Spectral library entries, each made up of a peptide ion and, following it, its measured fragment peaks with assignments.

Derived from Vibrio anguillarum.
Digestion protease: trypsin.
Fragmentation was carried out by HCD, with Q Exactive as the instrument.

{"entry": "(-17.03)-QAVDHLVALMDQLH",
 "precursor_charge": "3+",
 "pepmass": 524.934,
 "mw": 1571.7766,
 "peaks": [[110.072, 92, "imm. H"], [120.077, 3], [120.081, 59], [129.066, 3], [129.102, 11], [130.065, 27], [130.086, 3], [133.061, 3], [147.113, 8], [155.082, 5, "a(2)"], [156.071, 4], [156.077, 100, "y(1)"], [157.134, 9], [159.092, 20], [169.134, 4], [176.107, 5], [183.077, 2, "b(2)"], [221.128, 2], [244.093, 15, "DQ internal"], [251.151, 3, "y(2)-H2O"], [253.093, 2, "DH internal"], [269.161, 13, "y(2)"], [375.133, 9, "MDQ internal"], [380.192, 4, "y(3)-NH3"], [389.932, 2], [397.220, 3, "y(3)"], [491.892, 2], [506.237, 5, "a(5)"], [512.247, 4, "y(4)"], [517.530, 2], [534.232, 14, "b(5)"], [588.268, 3], [616.564, 3], [643.288, 8, "y(5)"], [647.316, 12, "b(6)"], [687.448, 3], [746.384, 9, "b(7)"], [817.422, 3, "b(8)"], [821.696, 2], [905.943, 3]]}
ID confidence: 99%

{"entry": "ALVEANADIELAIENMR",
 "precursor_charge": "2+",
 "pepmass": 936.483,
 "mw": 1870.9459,
 "peaks": [[129.102, 23], [130.065, 4], [132.081, 4], [136.076, 29], [138.055, 4], [147.113, 4], [156.077, 5], [157.134, 37, "a(2)"], [159.092, 16], [175.119, 32, "y(1)"], [183.076, 4], [183.150, 5], [185.129, 56, "b(2)"], [186.088, 13, "AN internal"], [201.124, 13, "VE-CO internal"], [226.119, 5], [228.135, 5], [229.118, 28, "VE internal"], [230.113, 7], [239.176, 4], [244.094, 5, "EN internal"], [244.109, 4], [284.198, 14, "b(3)"], [287.055, 100], [300.156, 11, "VEA internal"], [349.152, 4], [386.169, 5, "EANA internal"], [413.240, 9, "b(4)"], [420.204, 9, "y(3)"], [433.114, 5], [458.186, 9], [549.248, 11, "y(4)"], [662.330, 4, "y(5)"], [733.367, 5, "y(6)"], [846.453, 5, "y(7)"], [975.492, 9, "y(8)"], [1088.579, 4, "y(9)"], [1203.608, 10, "y(10)"], [1388.686, 4, "y(12)"], [1459.720, 4, "y(13)"]]}
ID confidence: 99%